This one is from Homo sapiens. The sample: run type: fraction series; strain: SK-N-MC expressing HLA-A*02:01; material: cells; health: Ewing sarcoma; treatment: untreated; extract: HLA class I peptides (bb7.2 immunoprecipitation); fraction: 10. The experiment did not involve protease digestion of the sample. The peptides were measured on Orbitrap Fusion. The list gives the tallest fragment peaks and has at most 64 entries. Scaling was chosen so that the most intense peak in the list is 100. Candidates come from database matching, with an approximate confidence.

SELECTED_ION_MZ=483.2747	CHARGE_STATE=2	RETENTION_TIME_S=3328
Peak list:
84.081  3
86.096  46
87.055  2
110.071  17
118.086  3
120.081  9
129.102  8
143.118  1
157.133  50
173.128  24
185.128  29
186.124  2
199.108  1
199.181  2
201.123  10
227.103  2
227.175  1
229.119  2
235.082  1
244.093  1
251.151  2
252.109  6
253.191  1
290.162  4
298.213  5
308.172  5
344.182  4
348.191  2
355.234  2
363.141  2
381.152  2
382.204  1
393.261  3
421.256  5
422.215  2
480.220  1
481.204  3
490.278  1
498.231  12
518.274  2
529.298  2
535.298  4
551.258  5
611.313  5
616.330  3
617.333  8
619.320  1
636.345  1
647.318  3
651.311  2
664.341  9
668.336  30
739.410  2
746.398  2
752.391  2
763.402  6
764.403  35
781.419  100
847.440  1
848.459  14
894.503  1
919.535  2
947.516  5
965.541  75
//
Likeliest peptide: AILGIHNEV
Probability: 99%
Mods: none
Mass error: +0.7 ppm
Intensity explained: 72%
Species: Homo sapiens
Order not shown by the fragments: H6-E8
Identified fragments:
| m/z | ion |
|---|---|
| 118.086 | y1 |
| 498.231 | y4 |
| 611.313 | y5 |
| 668.336 | y6 |
| 781.419 | y7 |
| 894.503 | y8 |
| 185.128 | b2 |
| 298.213 | b3 |
| 355.234 | b4 |
| 848.459 | b8 |
| 229.119 | y2-H2O |
| 480.220 | y4-H2O |
| 481.204 | y4-NH3 |
| 651.311 | y6-NH3 |
| 763.402 | y7-H2O |
| 382.204 | y7-H2O²⁺ |
| 157.133 | a2 |
| 965.541 | p |
| 199.181 | int. IL-CO |
| 227.175 | int. IL |
| 244.093 | int. NE |
| 251.151 | int. IH |
| 252.109 | int. HN |
| 308.172 | int. GIH |
| 363.141 | int. HNE-H2O |
| 381.152 | int. HNE |
| 421.256 | int. LGIH |
| 422.215 | int. GIHN |
| 86.096 | imm L/I |
| 87.055 | imm N |
| 110.071 | imm H |
Probably mixed in: SLFSGKPEV, charge 2, m/z 482.26; its peaks: b2 201.123, y3 344.182, b3 348.191, y5 529.298, y6 616.330